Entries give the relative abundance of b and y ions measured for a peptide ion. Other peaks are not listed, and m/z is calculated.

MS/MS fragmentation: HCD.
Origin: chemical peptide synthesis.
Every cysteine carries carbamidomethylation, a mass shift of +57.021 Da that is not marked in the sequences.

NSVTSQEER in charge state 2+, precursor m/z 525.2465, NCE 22
175.119  20 "y1"
202.082  260 "b2"
301.151  370 "b3"
304.162  30 "y2"
402.198  100 "b4"
424.709  110 "y7 2+"
433.204  70 "y3"
468.225  20 "y8 2+"
561.263  70 "y4"
648.295  320 "y5"
749.342  999 "y6"
848.411  370 "y7"

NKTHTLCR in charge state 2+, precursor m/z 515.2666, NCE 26
175.119  80 "y1"
243.145  300 "b2"
335.150  20 "y2"
343.674  50 "y5 2+"
344.193  160 "b3"
394.198  180 "y6 2+"
448.234  80 "y3"
458.245  200 "y7 2+"
481.252  50 "b4"
549.281  240 "y4"
582.299  20 "b5"
686.340  649 "y5"
787.388  999 "y6"
855.414  20 "b7"

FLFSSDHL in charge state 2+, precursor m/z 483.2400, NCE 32
261.160  260 "b2"
269.161  330 "y2"
384.188  80 "y3"
471.220  110 "y4"
558.252  380 "y5"
705.320  999 "y6"
818.404  80 "y7"